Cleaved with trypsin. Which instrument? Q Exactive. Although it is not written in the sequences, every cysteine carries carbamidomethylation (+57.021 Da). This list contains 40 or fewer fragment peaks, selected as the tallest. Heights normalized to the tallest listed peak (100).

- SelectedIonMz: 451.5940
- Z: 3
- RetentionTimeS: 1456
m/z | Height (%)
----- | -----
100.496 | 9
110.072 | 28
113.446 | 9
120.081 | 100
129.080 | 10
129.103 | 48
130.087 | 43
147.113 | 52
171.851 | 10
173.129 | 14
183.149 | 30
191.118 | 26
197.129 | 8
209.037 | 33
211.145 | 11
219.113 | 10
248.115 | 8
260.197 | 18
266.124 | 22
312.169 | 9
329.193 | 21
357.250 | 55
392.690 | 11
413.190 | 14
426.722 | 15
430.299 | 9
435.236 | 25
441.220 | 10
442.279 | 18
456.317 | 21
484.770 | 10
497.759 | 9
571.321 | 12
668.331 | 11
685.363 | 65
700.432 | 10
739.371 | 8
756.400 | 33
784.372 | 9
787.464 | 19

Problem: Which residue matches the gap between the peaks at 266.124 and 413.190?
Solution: The step is 147.066; phenylalanine (F) has residue mass 147.068 and matches it.

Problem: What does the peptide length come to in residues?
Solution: The peptide has 12 residues.

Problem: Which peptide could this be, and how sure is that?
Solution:
- AGHFKNEIVPIK - 99%

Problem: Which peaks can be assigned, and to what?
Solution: 110.072 (imm. H); 120.081 (imm. F); 129.103 (y1-H2O); 130.087 (y1-NH3); 147.113 (y1); 183.149 (internal PI-CO); 197.129 (internal VP); 211.145 (internal PI); 248.115 (b3-H2O); 260.197 (y2); 266.124 (b3); 357.250 (y3); 392.690 (b7++); 413.190 (b4); 456.317 (y4); 784.372 (b7)

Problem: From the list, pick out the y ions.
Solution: y1, y2, y3 and y4.

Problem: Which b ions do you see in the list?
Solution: b3, b4 and b7.